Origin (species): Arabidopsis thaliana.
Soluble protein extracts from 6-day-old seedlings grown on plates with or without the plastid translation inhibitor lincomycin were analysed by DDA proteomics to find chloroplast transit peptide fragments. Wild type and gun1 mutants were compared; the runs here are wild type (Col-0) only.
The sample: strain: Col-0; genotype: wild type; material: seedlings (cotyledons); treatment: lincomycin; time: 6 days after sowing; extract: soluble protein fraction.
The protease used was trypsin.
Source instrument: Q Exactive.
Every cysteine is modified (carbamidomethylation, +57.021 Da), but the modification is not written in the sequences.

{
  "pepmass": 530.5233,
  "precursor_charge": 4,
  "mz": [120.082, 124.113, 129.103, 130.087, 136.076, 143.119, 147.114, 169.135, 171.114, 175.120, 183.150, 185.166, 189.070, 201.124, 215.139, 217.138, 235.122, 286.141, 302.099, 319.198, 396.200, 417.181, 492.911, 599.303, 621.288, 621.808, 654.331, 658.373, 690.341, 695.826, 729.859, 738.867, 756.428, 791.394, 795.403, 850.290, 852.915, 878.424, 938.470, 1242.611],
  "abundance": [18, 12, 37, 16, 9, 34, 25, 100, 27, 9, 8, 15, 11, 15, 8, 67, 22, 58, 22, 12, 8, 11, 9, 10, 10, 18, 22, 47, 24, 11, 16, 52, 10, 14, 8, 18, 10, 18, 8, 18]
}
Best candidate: IMGLDLPHGGHLSHGFMTAK
Match confidence: 0.98
Precursor mass error: +6.5 ppm | Intensity explained: 66% | Bond coverage: 10 of 19 | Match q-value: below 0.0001 | Precursor neutral mass: 2118.064 Da | Residues whose order the peaks leave open: I1-L4, G9-L12, G15-M17, T18-A19
Fragment matches: y1 (147.114) | y3 (319.198) | y6 (654.331) | y7 (791.394) | y7²⁺ (396.200) | y8 (878.424) | y12 (1242.611) | y12²⁺ (621.808) | y13²⁺ (690.341) | y14²⁺ (738.867) | y14³⁺ (492.911) | y15²⁺ (795.403) | y16²⁺ (852.915) | y1-H2O (129.103) | y1-NH3 (130.087) | y2-NH3 (201.124) | y14-H2O²⁺ (729.859) | a2 (217.138) | int(GL-CO) (143.119) | int(GL) (171.114) | int(MG) (189.070) | int(PH) (235.122) | int(GLD) (286.141) | int(MGLD) (417.181) | immonium F (120.082)